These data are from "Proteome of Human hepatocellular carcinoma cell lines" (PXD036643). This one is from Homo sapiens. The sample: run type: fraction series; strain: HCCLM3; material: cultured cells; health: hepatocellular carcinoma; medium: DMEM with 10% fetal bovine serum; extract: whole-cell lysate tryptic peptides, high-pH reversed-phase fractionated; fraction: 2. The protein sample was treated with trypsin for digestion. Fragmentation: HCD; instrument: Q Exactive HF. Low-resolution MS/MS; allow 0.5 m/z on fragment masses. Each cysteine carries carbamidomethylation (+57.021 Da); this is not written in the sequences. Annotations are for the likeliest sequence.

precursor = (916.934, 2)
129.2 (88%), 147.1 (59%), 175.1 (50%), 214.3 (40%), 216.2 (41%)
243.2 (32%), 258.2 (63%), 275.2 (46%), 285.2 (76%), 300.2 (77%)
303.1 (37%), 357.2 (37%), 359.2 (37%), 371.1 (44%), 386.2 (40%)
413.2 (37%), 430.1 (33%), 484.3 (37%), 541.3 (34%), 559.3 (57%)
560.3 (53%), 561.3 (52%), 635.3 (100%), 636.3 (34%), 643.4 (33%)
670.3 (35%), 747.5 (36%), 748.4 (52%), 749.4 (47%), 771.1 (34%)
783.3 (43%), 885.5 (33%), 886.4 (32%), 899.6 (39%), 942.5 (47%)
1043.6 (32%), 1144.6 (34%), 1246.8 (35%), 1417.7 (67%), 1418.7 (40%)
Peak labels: 275.2 y2, 635.3 y6, 748.4 y7, 885.5 y8, 942.5 y9, 1043.6 y10, 1144.6 y11, 1417.7 y14, 175.1 b2, 303.1 b3, 643.4 b13^2+, 285.2 b3-18, 147.1 y1 or a2, 636.3 y6 13C, 1418.7 y14 13C
Peptide matches:
1. SSQLGDTTTGHLSSGEQK - 99%
PTMs: none
Molecular formula: C73H121N23O32
Calculated mass: 1831.8548 Da
Explained intensity: 40%
Bond coverage: 11 of 17
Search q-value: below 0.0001
Protein: FYVE, RhoGEF and PH domain-containing protein 6 (FGD6, Q6ZV73)
Precursor neutral mass: 1831.853 Da
Order not shown by the fragments: G5-T7, S14-E16, Q17-K18